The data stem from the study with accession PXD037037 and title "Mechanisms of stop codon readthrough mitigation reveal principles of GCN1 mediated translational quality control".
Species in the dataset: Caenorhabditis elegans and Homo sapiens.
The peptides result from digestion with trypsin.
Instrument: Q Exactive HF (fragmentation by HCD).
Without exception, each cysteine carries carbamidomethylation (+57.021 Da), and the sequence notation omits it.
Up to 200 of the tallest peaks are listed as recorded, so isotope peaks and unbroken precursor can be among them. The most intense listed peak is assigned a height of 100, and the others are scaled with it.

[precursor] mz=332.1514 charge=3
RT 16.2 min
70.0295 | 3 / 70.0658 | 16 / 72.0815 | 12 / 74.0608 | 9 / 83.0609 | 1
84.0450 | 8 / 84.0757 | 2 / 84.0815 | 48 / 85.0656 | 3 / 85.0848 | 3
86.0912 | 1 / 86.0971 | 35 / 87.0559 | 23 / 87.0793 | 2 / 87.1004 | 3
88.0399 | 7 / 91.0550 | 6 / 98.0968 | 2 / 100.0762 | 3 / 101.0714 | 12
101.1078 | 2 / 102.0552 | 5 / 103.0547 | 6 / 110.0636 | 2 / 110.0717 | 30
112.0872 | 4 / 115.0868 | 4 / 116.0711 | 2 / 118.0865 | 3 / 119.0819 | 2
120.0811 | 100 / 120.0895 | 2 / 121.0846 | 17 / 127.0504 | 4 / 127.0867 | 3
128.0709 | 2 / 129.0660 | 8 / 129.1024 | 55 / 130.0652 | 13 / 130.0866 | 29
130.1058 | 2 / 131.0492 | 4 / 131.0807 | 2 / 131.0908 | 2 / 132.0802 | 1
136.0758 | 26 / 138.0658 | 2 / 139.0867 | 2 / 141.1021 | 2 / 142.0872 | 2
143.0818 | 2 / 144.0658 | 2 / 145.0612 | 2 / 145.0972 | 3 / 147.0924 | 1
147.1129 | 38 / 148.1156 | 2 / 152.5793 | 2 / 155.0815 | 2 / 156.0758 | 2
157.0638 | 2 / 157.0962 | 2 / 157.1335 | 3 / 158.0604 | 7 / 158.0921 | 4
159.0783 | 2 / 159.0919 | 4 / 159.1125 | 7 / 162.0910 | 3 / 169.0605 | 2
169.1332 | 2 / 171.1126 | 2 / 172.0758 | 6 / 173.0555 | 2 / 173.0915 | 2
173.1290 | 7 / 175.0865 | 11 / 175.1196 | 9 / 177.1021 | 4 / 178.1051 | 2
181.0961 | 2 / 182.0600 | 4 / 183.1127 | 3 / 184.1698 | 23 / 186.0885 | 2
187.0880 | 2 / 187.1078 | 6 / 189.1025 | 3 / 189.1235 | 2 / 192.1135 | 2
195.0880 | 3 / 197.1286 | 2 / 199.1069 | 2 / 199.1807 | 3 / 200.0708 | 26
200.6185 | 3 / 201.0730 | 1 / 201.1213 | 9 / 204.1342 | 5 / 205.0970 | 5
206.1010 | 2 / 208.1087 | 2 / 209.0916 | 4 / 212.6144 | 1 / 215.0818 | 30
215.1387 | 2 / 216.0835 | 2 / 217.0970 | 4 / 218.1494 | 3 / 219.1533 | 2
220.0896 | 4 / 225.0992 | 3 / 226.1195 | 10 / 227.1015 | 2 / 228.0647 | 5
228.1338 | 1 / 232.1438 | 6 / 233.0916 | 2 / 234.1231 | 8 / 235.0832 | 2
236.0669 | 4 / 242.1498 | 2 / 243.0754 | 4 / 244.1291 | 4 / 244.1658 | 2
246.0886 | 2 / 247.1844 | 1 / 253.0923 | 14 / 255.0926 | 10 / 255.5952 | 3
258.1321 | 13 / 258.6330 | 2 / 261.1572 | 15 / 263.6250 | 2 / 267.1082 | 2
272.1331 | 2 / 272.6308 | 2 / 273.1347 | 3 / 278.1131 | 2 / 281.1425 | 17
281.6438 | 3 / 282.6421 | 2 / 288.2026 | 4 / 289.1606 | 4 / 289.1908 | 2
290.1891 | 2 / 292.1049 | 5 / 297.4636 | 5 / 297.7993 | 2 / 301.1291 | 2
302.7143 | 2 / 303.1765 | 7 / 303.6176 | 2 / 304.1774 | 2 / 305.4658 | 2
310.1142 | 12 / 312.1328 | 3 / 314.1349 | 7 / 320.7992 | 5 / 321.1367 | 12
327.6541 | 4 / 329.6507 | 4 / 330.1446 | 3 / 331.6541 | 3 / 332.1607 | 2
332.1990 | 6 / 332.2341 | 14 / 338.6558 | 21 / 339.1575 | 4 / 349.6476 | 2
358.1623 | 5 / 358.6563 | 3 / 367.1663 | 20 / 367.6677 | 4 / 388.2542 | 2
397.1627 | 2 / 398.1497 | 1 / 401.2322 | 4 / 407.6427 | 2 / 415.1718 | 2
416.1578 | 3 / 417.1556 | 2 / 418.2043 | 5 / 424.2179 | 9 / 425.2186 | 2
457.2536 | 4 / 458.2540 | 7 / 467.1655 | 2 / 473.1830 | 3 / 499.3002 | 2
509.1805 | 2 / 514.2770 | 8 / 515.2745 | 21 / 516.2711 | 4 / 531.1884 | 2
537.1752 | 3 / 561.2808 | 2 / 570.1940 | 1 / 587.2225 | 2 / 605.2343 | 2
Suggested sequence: NFGDHYNK [99%]
PTMs: none; Monoisotopic mass: 993.4304 Da; Intensity explained: 43%; Measured neutral mass: 993.432 Da
Fragment annotation: 74.0608 (y_1++), 84.0815 (immonium K-NH3), 85.0848 (immonium K-NH3 iso1), 87.0559 (a_1), 88.0399 (immonium D), 101.1078 (immonium K), 110.0717 (immonium H), 120.0811 (immonium F), 121.0846 (immonium F iso1), 129.1024 (y_1-H2O), 130.0866 (y_1-NH3), 130.1058 (y_1-H2O iso1), 131.0807 (y_2++), 136.0758 (immonium Y), 147.1129 (y_1), 148.1156 (y_1 iso1), 212.6144 (y_3++), 234.1231 (a_2), 244.1291 (y_2-NH3), 261.1572 (y_2), 272.6308 (y_4-NH3++), 281.1425 (y_4++), 281.6438 (y_4++ iso1), 301.1291 (b_3-H2O), 310.1142 (GDH internal), 329.6507 (y_5-H2O++), 330.1446 (y_5-NH3++), 338.6558 (y_5++), 339.1575 (y_5++ iso1), 358.1623 (y_6-H2O++), 358.6563 (y_6-NH3++), 367.1663 (y_6++), 367.6677 (y_6++ iso1), 415.1718 (HYN internal), 416.1578 (b_4-H2O), 424.2179 (y_3), 425.2186 (y_3 iso1), 561.2808 (y_4)